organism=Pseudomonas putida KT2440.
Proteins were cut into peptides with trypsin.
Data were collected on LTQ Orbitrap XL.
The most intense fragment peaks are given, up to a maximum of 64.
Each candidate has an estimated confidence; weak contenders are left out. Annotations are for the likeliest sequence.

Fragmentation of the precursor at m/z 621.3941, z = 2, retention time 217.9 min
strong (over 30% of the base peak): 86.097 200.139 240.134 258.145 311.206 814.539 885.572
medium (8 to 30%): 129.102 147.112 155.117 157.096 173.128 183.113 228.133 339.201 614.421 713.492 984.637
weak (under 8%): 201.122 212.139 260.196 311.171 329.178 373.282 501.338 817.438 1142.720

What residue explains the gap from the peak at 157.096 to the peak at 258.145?
That is a gap of 101.049, so it matches threonine (T) (residue mass 101.048).

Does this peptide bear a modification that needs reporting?
Modifications to report: none.

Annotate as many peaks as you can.
885.572 y8; 814.539 y7; 240.134 b3-H2O; 258.145 b3; 86.097 Imm-L/I; 173.128 int TV-CO; 614.421 y5; 147.112 y1; 183.113 int TV-H2O; 984.637 y9; 339.201 b4-H2O; 713.492 y6; 157.096 b2; 129.102 a2; 201.122 int TV; 329.178 int GTVA; 501.338 y4; 1142.720 y11; 260.196 y2; 373.282 y3

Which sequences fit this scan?
VGTVATVLQLLK - 0.99

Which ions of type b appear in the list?
b2 and b3.

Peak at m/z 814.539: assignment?
m/z 814.539 is y7: the last 7 residues (TVLQLLK), charge 1+.

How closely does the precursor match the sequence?
The theoretical m/z is 621.3950, which gives an error of -1.5 ppm.

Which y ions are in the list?
y1, y2, y3, y4, y5, y6, y7, y8, y9 and y11.